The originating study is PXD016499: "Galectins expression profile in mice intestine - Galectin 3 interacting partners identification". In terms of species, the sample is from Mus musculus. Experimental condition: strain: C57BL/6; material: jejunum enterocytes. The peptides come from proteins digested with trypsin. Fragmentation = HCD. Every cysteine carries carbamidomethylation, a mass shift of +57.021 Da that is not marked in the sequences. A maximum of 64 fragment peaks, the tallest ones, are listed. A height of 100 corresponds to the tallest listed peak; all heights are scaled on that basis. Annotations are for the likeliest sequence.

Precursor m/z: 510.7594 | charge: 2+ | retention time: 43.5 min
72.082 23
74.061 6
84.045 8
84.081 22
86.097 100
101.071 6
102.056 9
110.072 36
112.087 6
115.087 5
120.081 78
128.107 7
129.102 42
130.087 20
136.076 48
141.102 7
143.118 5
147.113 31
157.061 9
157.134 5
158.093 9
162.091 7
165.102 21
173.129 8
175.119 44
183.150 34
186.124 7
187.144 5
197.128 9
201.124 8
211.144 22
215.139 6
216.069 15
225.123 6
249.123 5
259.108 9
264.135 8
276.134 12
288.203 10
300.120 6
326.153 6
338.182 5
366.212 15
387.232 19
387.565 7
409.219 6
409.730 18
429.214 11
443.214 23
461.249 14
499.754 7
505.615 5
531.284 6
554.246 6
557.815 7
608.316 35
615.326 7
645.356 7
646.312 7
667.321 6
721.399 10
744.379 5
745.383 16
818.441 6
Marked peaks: 175.119 y1 +R; 461.249 y4 +SAQ; 608.316 y5 +F; 721.399 y6 +L; 409.730 y7^2 +P; 300.120 b3 +SDP; 158.093 y1-17; 84.045 immonium Q-17; 86.097 immonium L/I; 101.071 immonium Q; 112.087 immonium R-17; 120.081 immonium F
Sequences that fit:
1. SDPLFSAQR (99%)
Modifications: none; Monoisotopic mass: 1019.5036 Da; Precursor error: +0.6 ppm; Backbone bonds with an ion: 5 of 8; Observed mass: 1019.504 Da; Order taken from the database: S1-D2, S6-Q8